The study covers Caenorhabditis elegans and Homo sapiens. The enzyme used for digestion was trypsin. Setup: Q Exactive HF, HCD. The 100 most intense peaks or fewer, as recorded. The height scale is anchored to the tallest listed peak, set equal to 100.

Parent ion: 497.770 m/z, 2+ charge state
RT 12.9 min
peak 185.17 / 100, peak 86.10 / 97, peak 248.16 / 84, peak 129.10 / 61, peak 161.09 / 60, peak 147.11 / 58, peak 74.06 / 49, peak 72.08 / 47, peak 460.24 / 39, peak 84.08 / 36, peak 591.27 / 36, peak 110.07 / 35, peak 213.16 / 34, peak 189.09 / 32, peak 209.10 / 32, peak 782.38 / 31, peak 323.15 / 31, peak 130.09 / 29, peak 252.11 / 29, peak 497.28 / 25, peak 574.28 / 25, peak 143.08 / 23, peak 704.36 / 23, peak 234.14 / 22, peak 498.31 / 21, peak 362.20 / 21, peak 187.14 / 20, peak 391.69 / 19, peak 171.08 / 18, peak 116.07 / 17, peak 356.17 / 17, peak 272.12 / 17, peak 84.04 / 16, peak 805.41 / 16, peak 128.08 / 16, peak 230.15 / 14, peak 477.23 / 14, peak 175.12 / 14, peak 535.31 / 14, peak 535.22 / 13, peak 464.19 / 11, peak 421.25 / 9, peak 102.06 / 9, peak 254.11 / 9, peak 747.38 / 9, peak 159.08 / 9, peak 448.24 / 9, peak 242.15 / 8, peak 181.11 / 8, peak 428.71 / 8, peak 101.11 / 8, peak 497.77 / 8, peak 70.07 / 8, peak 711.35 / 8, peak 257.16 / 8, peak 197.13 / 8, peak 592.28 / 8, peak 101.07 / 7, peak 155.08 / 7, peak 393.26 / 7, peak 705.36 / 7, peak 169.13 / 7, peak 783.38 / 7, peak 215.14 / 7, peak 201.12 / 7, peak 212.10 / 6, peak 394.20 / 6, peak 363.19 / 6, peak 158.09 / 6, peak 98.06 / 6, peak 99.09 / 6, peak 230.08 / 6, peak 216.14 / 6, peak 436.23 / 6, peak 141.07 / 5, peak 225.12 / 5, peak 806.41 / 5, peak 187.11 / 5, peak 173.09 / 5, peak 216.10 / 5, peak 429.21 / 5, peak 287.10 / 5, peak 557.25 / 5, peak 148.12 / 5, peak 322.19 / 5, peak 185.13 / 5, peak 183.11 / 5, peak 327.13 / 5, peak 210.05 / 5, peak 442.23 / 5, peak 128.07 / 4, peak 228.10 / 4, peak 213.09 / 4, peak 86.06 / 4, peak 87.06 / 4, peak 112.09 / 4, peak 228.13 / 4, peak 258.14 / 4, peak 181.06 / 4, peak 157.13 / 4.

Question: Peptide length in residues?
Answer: The peptide has 9 residues.

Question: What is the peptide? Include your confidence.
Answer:
#1 VIAHNPDTK 99%

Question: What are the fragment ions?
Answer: 147.11 y1, 248.16 y2, 363.19 y3, 460.24 y4, 574.28 y5, 711.35 y6, 356.17 y6^2+, 782.38 y7, 391.69 y7^2+, 448.24 y8^2+, 213.16 b2, 421.25 b4, 535.31 b5, 747.38 b7, 129.10 y1-H2O, 130.09 y1-NH3, 230.15 y2-H2O, 442.23 y4-H2O, 557.25 y5-NH3, 185.17 a2, 393.26 a4, 497.77 precursor^2+, 157.13 internal-IA-CO, 181.11 internal-AH-CO, 185.13 internal-IA, 209.10 internal-AH, 212.10 internal-NP, 213.09 internal-PD, 252.11 internal-HN, 322.19 internal-IAH, 323.15 internal-AHN, 327.13 internal-NPD, 436.23 internal-IAHN, 464.19 internal-HNPD, 70.07 immonium P, 72.08 immonium V, 74.06 immonium T, 84.08 immonium K-NH3, 86.10 immonium L/I, 87.06 immonium N, 101.11 immonium K, 110.07 immonium H, 148.12 y1 isotope, 783.38 y7 isotope

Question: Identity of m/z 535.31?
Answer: That's b5 at m/z 535.31, in other words the first 5 residues (VIAHN), charge 1+.

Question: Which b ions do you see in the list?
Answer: b2, b4, b5 and b7.